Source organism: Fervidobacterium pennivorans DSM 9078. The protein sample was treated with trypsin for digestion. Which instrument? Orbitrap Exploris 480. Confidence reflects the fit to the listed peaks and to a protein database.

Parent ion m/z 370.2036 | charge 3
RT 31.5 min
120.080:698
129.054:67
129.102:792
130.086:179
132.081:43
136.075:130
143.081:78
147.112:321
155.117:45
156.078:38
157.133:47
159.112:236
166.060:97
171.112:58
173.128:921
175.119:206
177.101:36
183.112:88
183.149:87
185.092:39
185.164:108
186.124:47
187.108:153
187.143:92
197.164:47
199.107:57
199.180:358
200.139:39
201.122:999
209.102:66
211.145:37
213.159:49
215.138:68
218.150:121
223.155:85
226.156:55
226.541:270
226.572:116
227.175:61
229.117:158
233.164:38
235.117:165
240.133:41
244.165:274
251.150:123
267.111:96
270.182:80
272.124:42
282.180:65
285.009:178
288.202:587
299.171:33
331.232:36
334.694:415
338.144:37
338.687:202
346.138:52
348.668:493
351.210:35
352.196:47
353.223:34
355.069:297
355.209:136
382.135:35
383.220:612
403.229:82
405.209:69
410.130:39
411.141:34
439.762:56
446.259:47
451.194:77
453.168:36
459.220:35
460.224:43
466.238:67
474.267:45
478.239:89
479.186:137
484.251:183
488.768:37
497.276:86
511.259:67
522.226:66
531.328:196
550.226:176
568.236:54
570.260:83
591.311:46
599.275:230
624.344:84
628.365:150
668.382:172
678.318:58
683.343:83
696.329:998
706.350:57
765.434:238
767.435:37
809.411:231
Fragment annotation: [(129.10, "y1-H2O"), (130.09, "y1-NH3"), (147.11, "y1"), (159.11, "a2"), (187.11, "b2"), (200.14, "y2-H2O"), (201.12, "y2-NH3"), (218.15, "y2"), (282.18, "b3-H2O"), (338.14, "EHA internal"), (348.67, "y6²⁺"), (355.21, "y3"), (382.14, "DEH internal"), (405.21, "y7²⁺"), (453.17, "DEHA internal"), (466.24, "y4-H2O"), (479.19, "PDEH internal"), (484.25, "y4"), (550.23, "PDEHA internal"), (599.28, "y5"), (678.32, "y6-H2O"), (696.33, "y6"), (809.41, "y7")]
Ranking: {"VSILPDEHAK": "99%"}
Mods: none
Formula: C49H81N13O16
Precursor mass error: -3.1 ppm
Explained intensity: 37%
Bond coverage: 8 of 9
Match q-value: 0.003
Source protein: Ribulose-5-phosphate 4-epimerase-like epimerase or aldolase (Ferpe_0843, H9UBR6)
Residues the ladder does not order: V1-S2